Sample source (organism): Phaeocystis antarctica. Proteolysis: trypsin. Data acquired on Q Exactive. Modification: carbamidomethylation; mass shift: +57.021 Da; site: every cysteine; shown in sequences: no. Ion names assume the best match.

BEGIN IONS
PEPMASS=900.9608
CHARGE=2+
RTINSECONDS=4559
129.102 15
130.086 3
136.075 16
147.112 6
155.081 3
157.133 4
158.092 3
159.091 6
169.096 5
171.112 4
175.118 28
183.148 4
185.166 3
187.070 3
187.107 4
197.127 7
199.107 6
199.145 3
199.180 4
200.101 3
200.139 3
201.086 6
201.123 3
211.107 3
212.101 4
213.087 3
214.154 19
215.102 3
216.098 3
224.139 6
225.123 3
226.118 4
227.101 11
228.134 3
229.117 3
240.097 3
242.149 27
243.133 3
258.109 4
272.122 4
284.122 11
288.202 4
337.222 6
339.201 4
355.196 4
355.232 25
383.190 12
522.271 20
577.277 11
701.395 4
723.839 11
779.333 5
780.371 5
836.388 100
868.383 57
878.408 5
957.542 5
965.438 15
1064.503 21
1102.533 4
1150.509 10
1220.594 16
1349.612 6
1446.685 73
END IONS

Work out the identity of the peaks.
y(1) = 175.12, y(2) = 288.20, y(4) = 577.28, y(6) = 779.33, y(7) = 878.41, y(8) = 965.44, y(9) = 1064.50, y(11) = 1220.59, y(13) = 1446.69, y(13) 2+ = 723.84, b(2) = 242.15, b(3) = 355.23, y(1)-NH3 = 158.09, b(2)-H2O = 224.14, b(2)-NH3 = 225.12, b(3)-H2O = 337.22, a(2) = 214.15, VS-H2O internal = 169.10, EG internal = 187.07, VS internal = 187.11, PE-CO internal = 199.11, VV internal = 199.15, PE internal = 227.10, EL internal = 243.13, PEG internal = 284.12, PEGV internal = 383.19

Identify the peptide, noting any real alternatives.
QLLPEGVVSVSDCELR
Certainty: confident
Also possible: n/a

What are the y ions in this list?
y1, y2, y4, y6, y7, y8, y9, y11 and y13.

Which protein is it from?
indole-3-glycerol-phosphate synthase (PANT1444_LOCUS21489, A0A7S0NGD6), residues 289 to 304.

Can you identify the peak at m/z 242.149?
At m/z 242.149 the ion is b(2), which denotes the first 2 residues (QL), charge 1+.

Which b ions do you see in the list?
b2 and b3.